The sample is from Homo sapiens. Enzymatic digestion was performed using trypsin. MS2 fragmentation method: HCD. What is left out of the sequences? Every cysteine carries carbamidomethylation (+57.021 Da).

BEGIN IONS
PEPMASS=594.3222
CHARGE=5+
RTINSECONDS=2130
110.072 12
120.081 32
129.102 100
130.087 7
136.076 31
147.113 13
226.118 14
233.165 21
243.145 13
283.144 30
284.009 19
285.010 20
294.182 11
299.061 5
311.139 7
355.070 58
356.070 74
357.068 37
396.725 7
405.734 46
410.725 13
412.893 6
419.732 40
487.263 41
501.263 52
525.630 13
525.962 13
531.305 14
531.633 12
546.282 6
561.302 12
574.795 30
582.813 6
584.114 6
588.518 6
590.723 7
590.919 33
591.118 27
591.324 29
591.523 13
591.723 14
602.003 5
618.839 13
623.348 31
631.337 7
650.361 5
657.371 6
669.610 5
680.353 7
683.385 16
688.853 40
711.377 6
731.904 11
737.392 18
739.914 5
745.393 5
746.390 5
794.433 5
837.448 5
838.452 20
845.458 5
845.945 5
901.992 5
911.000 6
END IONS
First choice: SKDRITHYFIDLNKKENKNSNKFK
Posterior probability: 0.99
PTMs: none
Elemental formula: C132H211N39O39
Mass error: +0.7 ppm
Bonds covered: 12 of 23
Protein: Phytanoyl-CoA hydroxylase-interacting protein-like (PHYHIPL, Q96FC7)
Protein positions: 76-99
Neutral mass: 2966.575 Da
Annotated peaks:
m/z 110.072: immonium H
m/z 120.081: immonium F
m/z 129.102: y1-H2O
m/z 130.087: y1-NH3
m/z 136.076: immonium Y
m/z 147.113: y1
m/z 243.145: internal NK
m/z 283.144: internal YF-CO
m/z 294.182: y2
m/z 311.139: internal YF
m/z 410.725: b7-H2O^2
m/z 412.893: y10^3
m/z 419.732: b7^2
m/z 487.263: b4
m/z 501.263: b8^2
m/z 531.305: y13^3
m/z 546.282: y9-NH3^2
m/z 574.795: b9^2
m/z 590.723: parent-H2O^5
m/z 590.919: parent-NH3^5
m/z 591.118: parent-NH3^5 M+1
m/z 591.324: parent-NH3^5 M+2
m/z 591.523: parent-NH3^5 M+3
m/z 618.839: y10^2
m/z 623.348: y5
m/z 631.337: b10^2
m/z 683.385: b6-H2O
m/z 688.853: b11^2
m/z 737.392: y6
m/z 739.914: y12^2
m/z 745.393: b12^2
m/z 838.452: b7
m/z 845.458: y14-NH3^2
m/z 901.992: y15-NH3^2